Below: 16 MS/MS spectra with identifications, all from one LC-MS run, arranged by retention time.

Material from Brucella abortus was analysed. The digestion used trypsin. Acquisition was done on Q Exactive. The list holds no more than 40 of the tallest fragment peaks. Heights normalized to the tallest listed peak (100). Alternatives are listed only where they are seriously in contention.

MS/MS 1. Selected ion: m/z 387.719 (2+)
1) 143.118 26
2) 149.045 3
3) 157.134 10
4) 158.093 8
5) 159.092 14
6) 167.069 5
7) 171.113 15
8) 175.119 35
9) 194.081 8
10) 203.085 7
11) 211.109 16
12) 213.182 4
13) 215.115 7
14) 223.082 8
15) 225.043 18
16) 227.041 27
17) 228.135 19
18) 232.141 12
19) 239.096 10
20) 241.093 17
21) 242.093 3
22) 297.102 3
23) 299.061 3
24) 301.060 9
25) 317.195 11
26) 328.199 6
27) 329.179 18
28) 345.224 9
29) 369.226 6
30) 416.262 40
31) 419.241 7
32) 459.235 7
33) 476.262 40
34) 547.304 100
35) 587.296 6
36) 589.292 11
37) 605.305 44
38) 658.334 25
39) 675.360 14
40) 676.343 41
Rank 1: VQMAIGR (99%)
Taxon: Brucella abortus
Marked peaks: 158.09 is y1-NH3 | 175.12 is y1 | 203.09 is MA internal | 211.11 is b2-NH3 | 215.12 is y2-NH3 | 228.14 is b2 | 232.14 is y2 | 328.20 is y3-NH3 | 345.22 is y3 | 416.26 is y4 | 547.30 is y5 | 658.33 is y6-NH3 | 675.36 is y6
Further peaks fit a co-eluting peptide: VAEGPFR (2+), giving 171.11 is b2 | 419.24 is y3 | 476.26 is y4 | 605.31 is y5 | 676.34 is y6

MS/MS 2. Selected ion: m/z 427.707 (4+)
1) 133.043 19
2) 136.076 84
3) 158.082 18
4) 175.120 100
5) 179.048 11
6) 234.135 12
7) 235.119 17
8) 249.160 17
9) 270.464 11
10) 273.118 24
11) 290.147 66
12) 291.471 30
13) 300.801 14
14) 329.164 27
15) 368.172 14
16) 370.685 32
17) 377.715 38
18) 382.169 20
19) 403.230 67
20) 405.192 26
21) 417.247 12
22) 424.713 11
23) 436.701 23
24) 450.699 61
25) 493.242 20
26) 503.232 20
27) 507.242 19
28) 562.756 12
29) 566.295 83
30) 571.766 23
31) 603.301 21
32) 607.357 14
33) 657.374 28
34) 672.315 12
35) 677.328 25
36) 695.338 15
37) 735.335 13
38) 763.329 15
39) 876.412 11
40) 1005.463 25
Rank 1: HPDRPHC(+57.02)LEYIDR (99%)
Taxon: Brucella abortus
Marked peaks: 133.04 is Imm-C(cam) | 136.08 is Imm-Y | 175.12 is y1 | 235.12 is b2 | 273.12 is y2-NH3 | 290.15 is y2 | 300.80 is b7³⁺ | 370.69 is b6²⁺ | 403.23 is y3 | 450.70 is b7²⁺ | 507.24 is b8²⁺ | 562.76 is b9-H2O²⁺ | 566.30 is y4 | 571.77 is b9²⁺ | 603.30 is b5 | 677.33 is y5-H2O | 695.34 is y5 | 763.33 is PDRPHC(+57.02) internal

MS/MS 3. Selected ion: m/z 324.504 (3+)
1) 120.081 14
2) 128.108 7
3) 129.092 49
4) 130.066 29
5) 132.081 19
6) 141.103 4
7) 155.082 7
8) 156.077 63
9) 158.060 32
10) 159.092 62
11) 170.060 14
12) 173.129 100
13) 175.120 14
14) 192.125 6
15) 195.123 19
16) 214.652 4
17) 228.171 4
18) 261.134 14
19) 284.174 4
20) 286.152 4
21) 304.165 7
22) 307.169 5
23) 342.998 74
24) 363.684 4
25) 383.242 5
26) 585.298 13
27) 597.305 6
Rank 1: SIWSDVKH (95%)
Taxon: Brucella abortus
Marked peaks: 156.08 is y1 | 159.09 is Imm-W | 173.13 is a2 | 192.13 is y3²⁺ | 228.17 is VK internal | 284.17 is y2 | 383.24 is y3 | 585.30 is y5

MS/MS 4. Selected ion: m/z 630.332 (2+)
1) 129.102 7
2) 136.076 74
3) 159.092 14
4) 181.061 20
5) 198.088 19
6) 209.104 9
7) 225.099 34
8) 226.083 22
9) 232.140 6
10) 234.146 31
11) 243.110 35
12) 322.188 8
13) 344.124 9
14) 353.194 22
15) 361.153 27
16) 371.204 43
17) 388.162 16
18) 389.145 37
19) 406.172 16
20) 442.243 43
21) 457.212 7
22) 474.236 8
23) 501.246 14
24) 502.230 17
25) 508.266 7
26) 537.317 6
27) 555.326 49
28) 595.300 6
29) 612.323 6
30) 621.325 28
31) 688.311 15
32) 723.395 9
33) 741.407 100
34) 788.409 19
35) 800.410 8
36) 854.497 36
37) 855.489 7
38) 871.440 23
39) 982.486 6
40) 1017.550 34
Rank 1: QNYLWLAHSK (99%)
Taxon: Brucella abortus
Marked peaks: 129.10 is y1-H2O | 136.08 is Imm-Y | 159.09 is Imm-W | 209.10 is AH internal | 225.10 is b2-H2O | 226.08 is b2-NH3 | 234.15 is y2 | 243.11 is b2 | 322.19 is LAH internal | 353.19 is y3-H2O | 371.20 is y3 | 388.16 is b3-H2O | 389.15 is b3-NH3 | 406.17 is b3 | 442.24 is y4 | 501.25 is b4-H2O | 502.23 is b4-NH3 | 508.27 is WLAH internal | 537.32 is y5-H2O | 555.33 is y5 | 621.33 is p-H2O²⁺ | 688.31 is b5-NH3 | 723.40 is y6-H2O | 741.41 is y6 | 800.41 is b6-H2O | 854.50 is y7 | 871.44 is b7-H2O | 1017.55 is y8

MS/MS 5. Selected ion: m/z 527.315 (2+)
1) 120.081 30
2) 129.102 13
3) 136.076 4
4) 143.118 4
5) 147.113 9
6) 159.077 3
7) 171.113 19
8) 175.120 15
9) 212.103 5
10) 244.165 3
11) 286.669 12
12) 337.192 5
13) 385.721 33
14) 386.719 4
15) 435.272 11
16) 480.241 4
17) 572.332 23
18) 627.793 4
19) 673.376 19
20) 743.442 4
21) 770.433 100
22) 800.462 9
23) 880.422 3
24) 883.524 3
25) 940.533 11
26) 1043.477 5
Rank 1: IGIPTHFIR (99%)
Taxon: Brucella abortus
Marked peaks: 120.08 is Imm-F | 143.12 is a2 | 171.11 is b2 | 175.12 is y1 | 286.67 is y4²⁺ | 337.19 is y5²⁺ | 385.72 is y6²⁺ | 435.27 is y3 | 572.33 is y4 | 673.38 is y5 | 770.43 is y6 | 883.52 is y7 | 940.53 is y8

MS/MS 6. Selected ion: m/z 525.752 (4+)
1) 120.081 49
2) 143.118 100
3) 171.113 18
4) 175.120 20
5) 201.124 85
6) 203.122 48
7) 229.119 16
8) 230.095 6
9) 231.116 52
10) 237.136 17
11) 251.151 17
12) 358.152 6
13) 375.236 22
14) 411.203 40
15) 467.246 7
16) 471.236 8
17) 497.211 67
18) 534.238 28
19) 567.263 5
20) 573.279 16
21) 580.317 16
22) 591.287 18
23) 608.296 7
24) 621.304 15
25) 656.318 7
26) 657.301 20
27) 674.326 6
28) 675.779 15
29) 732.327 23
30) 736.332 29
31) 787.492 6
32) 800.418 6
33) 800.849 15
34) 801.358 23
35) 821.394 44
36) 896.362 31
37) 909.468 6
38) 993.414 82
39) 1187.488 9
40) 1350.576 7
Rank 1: AVMVVHLYGHPC(+57.02)DMDSIR (99%)
Taxon: Brucella abortus
Marked peaks: 143.12 is a2 | 171.11 is b2 | 175.12 is y1 | 201.12 is SI internal | 203.12 is VM-CO internal | 231.12 is VM internal | 237.14 is VH internal | 251.15 is HL internal | 358.15 is YGH internal | 375.24 is y3 | 467.25 is MVVH internal | 471.24 is HLYG internal | 497.21 is y8²⁺ | 534.24 is y13³⁺ | 567.26 is y14³⁺ | 621.30 is y5 | 675.78 is y11²⁺ | 732.33 is y12²⁺ | 736.33 is y6 | 800.85 is y13²⁺ | 896.36 is y7 | 993.41 is y8 | 1187.49 is y10

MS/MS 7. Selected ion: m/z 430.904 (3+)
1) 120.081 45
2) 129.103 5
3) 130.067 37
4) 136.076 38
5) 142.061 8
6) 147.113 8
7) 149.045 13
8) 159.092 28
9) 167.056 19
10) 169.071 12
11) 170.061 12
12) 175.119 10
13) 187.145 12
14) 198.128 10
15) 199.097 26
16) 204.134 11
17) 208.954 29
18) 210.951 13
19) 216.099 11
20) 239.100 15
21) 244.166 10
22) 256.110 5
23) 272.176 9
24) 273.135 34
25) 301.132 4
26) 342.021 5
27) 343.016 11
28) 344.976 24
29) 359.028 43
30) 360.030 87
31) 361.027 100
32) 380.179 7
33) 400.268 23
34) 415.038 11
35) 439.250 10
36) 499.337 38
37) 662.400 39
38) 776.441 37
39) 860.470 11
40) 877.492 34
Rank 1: NWITNYVRPK (99%)
Taxon: Brucella abortus
Marked peaks: 129.10 is y1-H2O | 136.08 is Imm-Y | 147.11 is y1 | 159.09 is Imm-W | 244.17 is y2 | 273.14 is a2 | 301.13 is b2 | 400.27 is y3 | 439.25 is y7²⁺ | 499.34 is y4 | 662.40 is y5 | 776.44 is y6 | 860.47 is y7-NH3 | 877.49 is y7

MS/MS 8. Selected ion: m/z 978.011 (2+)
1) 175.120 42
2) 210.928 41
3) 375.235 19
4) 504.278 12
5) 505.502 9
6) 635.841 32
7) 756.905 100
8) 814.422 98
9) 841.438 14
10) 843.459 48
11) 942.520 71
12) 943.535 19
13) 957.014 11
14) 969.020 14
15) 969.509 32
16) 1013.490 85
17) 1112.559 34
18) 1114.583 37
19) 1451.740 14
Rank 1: IVDDLERGDVPLEESIR (99%)
Taxon: Brucella abortus
Marked peaks: 175.12 is y1 | 375.24 is y3 | 504.28 is y4 | 635.84 is y11²⁺ | 756.91 is y13²⁺ | 814.42 is y14²⁺ | 841.44 is b7 | 843.46 is y7 | 942.52 is y8 | 1013.49 is b9 | 1112.56 is b10 | 1114.58 is y10 | 1451.74 is b13

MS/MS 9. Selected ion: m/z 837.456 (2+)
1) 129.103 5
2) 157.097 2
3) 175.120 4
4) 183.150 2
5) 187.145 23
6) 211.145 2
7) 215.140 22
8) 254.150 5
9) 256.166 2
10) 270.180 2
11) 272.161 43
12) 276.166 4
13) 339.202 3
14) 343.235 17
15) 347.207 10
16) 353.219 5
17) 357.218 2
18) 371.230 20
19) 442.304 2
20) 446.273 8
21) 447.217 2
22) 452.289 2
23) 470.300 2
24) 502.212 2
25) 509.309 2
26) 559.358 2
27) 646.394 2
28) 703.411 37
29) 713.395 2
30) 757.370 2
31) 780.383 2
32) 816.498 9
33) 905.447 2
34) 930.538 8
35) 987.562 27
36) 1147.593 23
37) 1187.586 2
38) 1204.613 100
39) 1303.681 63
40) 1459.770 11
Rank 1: TLGVVGC(+57.02)GNIGSIVATR (99%)
Taxon: Brucella abortus
Marked peaks: 129.10 is GV-CO internal | 157.10 is GV internal | 175.12 is y1 | 187.15 is a2 | 215.14 is b2 | 254.15 is b3-H2O | 256.17 is GVV internal | 270.18 is LGV internal | 272.16 is b3 | 276.17 is y2 | 343.24 is a4 | 347.21 is y3 | 353.22 is b4-H2O | 371.23 is b4 | 442.30 is a5 | 446.27 is y4 | 452.29 is b5-H2O | 470.30 is b5 | 509.31 is b6-H2O | 559.36 is y5 | 646.39 is y6 | 703.41 is y7 | 816.50 is y8 | 930.54 is y9 | 987.56 is y10 | 1147.59 is y11 | 1187.59 is y12-NH3 | 1204.61 is y12 | 1303.68 is y13 | 1459.77 is y15

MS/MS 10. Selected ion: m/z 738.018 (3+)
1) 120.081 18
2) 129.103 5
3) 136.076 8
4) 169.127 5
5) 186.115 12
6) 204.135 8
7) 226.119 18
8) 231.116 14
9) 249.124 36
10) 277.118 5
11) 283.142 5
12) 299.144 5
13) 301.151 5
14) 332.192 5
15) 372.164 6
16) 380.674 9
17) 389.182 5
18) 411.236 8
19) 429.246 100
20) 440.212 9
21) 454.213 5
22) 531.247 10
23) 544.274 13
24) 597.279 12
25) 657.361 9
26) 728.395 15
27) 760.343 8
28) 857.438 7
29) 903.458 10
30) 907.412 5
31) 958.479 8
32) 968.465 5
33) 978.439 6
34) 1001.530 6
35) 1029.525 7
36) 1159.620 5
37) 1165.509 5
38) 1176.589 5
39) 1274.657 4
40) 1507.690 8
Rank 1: EFPQYAHYFATEAIDPGAGK (99%)
Taxon: Brucella abortus
Marked peaks: 120.08 is Imm-F | 129.10 is y1-H2O | 136.08 is Imm-Y | 204.14 is y2 | 226.12 is PQ internal | 249.12 is a2 | 277.12 is b2 | 283.14 is PGAG internal | 332.19 is y4 | 372.16 is YAH internal | 389.18 is PQY internal | 429.25 is y5 | 544.27 is y6 | 597.28 is PQYAH internal | 657.36 is y7 | 728.40 is y8 | 760.34 is PQYAHY internal | 857.44 is y9 | 958.48 is y10 | 968.47 is y18²⁺ | 1029.53 is y11 | 1165.51 is b9-H2O | 1176.59 is y12

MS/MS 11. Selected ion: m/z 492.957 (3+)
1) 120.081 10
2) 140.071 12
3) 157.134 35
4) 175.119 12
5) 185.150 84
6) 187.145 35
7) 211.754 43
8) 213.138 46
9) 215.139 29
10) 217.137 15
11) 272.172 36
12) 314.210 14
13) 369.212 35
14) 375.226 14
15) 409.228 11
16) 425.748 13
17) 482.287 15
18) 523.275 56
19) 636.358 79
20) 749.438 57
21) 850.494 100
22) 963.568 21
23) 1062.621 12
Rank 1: ETAIVLTLLNHPR (99%)
Taxon: Brucella abortus
Marked peaks: 175.12 is y1 | 187.15 is LT-CO internal | 215.14 is LT internal | 272.17 is y2 | 314.21 is VLT internal | 375.23 is y6²⁺ | 409.23 is y3 | 425.75 is y7²⁺ | 482.29 is y8²⁺ | 523.28 is y4 | 636.36 is y5 | 749.44 is y6 | 850.49 is y7 | 963.57 is y8 | 1062.62 is y9

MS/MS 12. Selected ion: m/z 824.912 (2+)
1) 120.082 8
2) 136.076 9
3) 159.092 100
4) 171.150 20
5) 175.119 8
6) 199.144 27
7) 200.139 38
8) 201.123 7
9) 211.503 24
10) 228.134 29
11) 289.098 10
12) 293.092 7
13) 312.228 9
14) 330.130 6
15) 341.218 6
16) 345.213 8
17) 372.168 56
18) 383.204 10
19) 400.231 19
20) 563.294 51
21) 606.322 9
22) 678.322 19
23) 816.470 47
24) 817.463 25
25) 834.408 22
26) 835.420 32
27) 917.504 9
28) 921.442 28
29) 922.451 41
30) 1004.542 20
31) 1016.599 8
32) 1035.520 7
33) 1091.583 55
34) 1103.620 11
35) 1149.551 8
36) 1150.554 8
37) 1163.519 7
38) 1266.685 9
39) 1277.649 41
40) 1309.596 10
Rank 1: NAWWSSTPIGTGPFK (90%)
Taxon: Brucella abortus
Marked peaks: 120.08 is Imm-F | 159.09 is Imm-W | 372.17 is b3 | 606.32 is y6 | 816.47 is y8 | 917.50 is y9 | 1004.54 is y10 | 1091.58 is y11 | 1277.65 is y12
Further peaks fit a co-eluting peptide: DDVQC(+57.02)QFVNLTDISGVDYPQR (3+), giving 175.12 is y1 | 330.13 is b3 | 400.23 is y3 | 563.29 is y4 | 678.32 is y5 | 834.41 is y7 | 921.44 is y8 | 1149.55 is y10

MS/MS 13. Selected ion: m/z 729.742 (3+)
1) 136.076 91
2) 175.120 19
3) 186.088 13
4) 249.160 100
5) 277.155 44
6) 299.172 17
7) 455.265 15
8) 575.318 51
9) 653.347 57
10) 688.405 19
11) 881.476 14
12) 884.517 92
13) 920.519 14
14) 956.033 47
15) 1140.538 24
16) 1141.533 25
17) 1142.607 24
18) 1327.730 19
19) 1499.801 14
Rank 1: YLANLLTAGKEEPVISALER (90%)
Taxon: Brucella abortus
Marked peaks: 136.08 is Imm-Y | 175.12 is y1 | 186.09 is AN internal | 249.16 is a2 | 277.16 is b2 | 299.17 is LAN internal | 575.32 is b5 | 688.41 is b6 | 884.52 is y8 | 920.52 is y17²⁺ | 956.03 is y18²⁺ | 1142.61 is y10 | 1327.73 is y12 | 1499.80 is b14

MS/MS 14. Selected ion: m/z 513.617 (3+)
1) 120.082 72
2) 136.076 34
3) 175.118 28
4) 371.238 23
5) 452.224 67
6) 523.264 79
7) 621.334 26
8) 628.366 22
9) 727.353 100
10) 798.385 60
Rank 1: QTTLAILAGFAYNR (90%)
Taxon: Brucella abortus
Marked peaks: 120.08 is Imm-F | 136.08 is Imm-Y | 175.12 is y1 | 452.22 is y3 | 523.26 is y4 | 628.37 is b6 | 727.35 is y6 | 798.39 is y7

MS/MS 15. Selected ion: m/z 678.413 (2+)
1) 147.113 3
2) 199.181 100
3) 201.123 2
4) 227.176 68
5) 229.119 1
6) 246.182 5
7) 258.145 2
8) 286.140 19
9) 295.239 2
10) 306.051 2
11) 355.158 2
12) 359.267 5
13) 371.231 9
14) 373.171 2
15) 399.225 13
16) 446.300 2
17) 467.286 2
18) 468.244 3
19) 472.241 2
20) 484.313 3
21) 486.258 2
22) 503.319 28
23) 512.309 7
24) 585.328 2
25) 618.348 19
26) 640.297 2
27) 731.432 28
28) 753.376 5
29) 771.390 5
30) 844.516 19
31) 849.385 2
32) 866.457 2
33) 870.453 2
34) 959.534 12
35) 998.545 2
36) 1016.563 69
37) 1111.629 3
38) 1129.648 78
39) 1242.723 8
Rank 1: ILLGDILDGSLVK (99%)
Taxon: Brucella abortus
Marked peaks: 147.11 is y1 | 199.18 is a2 | 201.12 is SL internal | 227.18 is b2 | 229.12 is DI internal | 246.18 is y2 | 258.15 is GSL internal | 286.14 is LGD internal | 359.27 is y3 | 373.17 is LDGS internal | 399.23 is LLGD internal | 446.30 is y4 | 484.31 is a5 | 503.32 is y5 | 512.31 is b5 | 618.35 is y6 | 731.43 is y7 | 844.52 is y8 | 959.53 is y9 | 998.55 is y10-H2O | 1016.56 is y10 | 1111.63 is y11-H2O | 1129.65 is y11 | 1242.72 is y12

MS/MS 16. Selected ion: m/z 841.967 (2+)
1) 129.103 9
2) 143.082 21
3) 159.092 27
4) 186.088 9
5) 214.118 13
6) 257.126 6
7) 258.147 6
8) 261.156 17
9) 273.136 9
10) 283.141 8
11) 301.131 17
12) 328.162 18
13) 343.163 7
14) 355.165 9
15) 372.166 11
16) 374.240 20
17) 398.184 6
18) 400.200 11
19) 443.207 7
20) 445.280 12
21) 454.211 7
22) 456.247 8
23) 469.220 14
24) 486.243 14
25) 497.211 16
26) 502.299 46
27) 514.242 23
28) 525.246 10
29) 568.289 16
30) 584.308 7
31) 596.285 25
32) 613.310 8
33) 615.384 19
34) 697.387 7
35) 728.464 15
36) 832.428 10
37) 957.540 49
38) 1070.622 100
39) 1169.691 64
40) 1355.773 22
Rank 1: AAANWVINDLLGALNK (99%)
Taxon: Brucella abortus
Marked peaks: 129.10 is y1-H2O | 143.08 is b2 | 159.09 is Imm-W | 186.09 is AN internal | 214.12 is b3 | 257.13 is AAN internal | 261.16 is y2 | 273.14 is NW-CO internal | 301.13 is NW internal | 328.16 is b4 | 343.16 is IND internal | 372.17 is ANW internal | 374.24 is y3 | 400.20 is NWV internal | 443.21 is AANW internal | 445.28 is y4 | 456.25 is INDL internal | 497.21 is b5-NH3 | 502.30 is y5 | 514.24 is b5 | 596.29 is b6-NH3 | 613.31 is b6 | 615.38 is y6 | 728.46 is y7 | 957.54 is y9 | 1070.62 is y10 | 1169.69 is y11 | 1355.77 is y12